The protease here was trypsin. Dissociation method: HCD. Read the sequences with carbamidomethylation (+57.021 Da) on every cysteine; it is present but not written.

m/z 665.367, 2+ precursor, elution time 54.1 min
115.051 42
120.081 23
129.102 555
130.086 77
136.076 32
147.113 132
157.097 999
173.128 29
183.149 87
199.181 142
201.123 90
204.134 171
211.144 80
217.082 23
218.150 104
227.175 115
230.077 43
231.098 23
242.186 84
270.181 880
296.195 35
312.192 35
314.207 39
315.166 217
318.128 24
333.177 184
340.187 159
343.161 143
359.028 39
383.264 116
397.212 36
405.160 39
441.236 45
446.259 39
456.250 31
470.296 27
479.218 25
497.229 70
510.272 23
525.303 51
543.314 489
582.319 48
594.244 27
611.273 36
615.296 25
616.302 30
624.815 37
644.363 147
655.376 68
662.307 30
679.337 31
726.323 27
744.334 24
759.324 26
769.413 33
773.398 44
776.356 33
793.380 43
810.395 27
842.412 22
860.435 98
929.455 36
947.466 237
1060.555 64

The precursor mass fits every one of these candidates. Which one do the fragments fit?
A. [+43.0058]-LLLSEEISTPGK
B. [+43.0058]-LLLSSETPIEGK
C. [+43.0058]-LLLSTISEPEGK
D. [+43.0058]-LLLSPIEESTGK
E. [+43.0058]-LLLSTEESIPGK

Answer: B, [+43.0058]-LLLSSETPIEGK.

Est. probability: 99%
Marked peaks: 147.113 (y1); 204.134 (y2); 333.177 (y3); 446.259 (y4); 543.314 (y5); 644.363 (y6); 773.398 (y7); 860.435 (y8); 947.466 (y9); 1060.555 (y10); 157.097 (b1); 270.181 (b2); 383.264 (b3); 470.296 (b4); 130.086 (y1-17); 315.166 (y3-18); 525.303 (y5-18); 929.455 (y9-18); 769.413 (b7-18); 129.102 (a1); 242.186 (a2); 173.128 (LS-28 internal); 183.149 (PI-28 internal); 199.181 (LL-28 internal); 201.123 (LS internal); 211.144 (PI internal); 217.082 (SE internal); 227.175 (LL internal); 231.098 (ET internal); 296.195 (LLS-18 internal); 312.192 (TPI internal); 314.207 (LLS internal); 318.128 (SET internal); 340.187 (PIE internal); 405.160 (SSET internal); 441.236 (ETPI internal)